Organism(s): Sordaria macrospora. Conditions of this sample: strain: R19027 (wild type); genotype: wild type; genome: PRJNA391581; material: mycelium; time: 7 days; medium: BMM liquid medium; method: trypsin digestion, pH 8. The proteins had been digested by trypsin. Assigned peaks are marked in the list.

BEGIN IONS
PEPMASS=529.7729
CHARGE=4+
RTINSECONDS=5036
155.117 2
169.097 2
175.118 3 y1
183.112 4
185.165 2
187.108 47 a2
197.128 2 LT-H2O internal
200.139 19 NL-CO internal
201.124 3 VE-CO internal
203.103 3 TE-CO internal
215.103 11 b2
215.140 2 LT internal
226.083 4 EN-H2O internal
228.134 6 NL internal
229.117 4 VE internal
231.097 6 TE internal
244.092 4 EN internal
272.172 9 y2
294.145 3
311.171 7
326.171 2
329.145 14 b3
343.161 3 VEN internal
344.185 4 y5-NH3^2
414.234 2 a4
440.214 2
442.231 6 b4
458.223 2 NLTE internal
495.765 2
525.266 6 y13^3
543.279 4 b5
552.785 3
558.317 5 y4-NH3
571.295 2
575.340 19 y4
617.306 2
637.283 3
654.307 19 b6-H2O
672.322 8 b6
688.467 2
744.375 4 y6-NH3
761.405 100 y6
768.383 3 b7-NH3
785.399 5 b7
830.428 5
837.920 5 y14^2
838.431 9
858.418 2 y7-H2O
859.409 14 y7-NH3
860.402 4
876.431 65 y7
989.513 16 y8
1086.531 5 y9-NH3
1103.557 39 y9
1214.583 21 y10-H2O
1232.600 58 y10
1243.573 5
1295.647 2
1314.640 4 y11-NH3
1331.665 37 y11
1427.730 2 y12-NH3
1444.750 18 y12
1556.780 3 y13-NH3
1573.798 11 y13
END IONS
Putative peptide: DVNLTEIVENIN[+0.9840]GEFRPR 99%
Mods: deamidation on N12
Theoretical neutral mass: 2115.0596 Da
Explained intensity: 91%
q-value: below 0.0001
Source protein: Cyanovirin-N domain-containing protein (SMACR_00708, A0A8S8ZT63)
Position in protein: 93-110
Measured neutral mass: 2115.062 Da